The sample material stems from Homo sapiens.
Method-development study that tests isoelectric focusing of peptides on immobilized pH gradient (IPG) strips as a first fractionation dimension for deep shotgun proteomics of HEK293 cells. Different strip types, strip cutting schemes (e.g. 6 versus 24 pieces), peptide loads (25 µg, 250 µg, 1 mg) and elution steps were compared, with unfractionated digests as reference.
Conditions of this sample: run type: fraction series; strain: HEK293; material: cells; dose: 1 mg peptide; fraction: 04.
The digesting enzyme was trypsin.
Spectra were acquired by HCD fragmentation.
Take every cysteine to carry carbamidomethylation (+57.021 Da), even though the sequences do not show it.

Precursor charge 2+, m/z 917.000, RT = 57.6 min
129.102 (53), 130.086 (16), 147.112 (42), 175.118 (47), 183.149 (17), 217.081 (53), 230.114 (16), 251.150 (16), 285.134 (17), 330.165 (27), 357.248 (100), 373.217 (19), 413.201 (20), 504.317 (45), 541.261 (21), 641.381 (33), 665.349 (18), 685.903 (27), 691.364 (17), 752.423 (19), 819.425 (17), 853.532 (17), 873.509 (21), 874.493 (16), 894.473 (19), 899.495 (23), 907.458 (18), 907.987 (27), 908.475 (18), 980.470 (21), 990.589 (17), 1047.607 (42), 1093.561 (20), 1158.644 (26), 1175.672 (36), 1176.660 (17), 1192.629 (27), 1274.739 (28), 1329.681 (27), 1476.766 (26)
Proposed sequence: SELTQVQGHLVHFPLK - very high, 99%
Mods: none | Calculated mass: 1831.9945 Da | Explained intensity: 75% | Bond coverage: 12 of 15 | Protein: Phospholipase D2 (PLD2, O14939) | Position in protein: 894-909 | Organism: Homo sapiens | Measured neutral mass: 1831.985 Da
Assigned peaks:
129.102 53 y1-H2O
130.086 16 y1-NH3
147.112 42 y1
175.118 47 ?
183.149 17 ?
217.081 53 b2
230.114 16 internal TQ
251.150 16 internal HL
285.134 17 internal HF
330.165 27 b3
357.248 100 y3
373.217 19 ?
413.201 20 b4-H2O
504.317 45 y4
541.261 21 b5-H2O
641.381 33 y5
665.349 18 b12^2
685.903 27 ?
691.364 17 ?
752.423 19 y13^2
819.425 17 ?
853.532 17 y7
873.509 21 ?
874.493 16 ?
894.473 19 ?
899.495 23 ?
907.458 18 ?
907.987 27 precursor-H2O^2
908.475 18 ?
980.470 21 b9
990.589 17 y8
1047.607 42 y9
1093.561 20 b10
1158.644 26 y10-NH3
1175.672 36 y10
1176.660 17 ?
1192.629 27 b11
1274.739 28 y11
1329.681 27 b12
1476.766 26 b13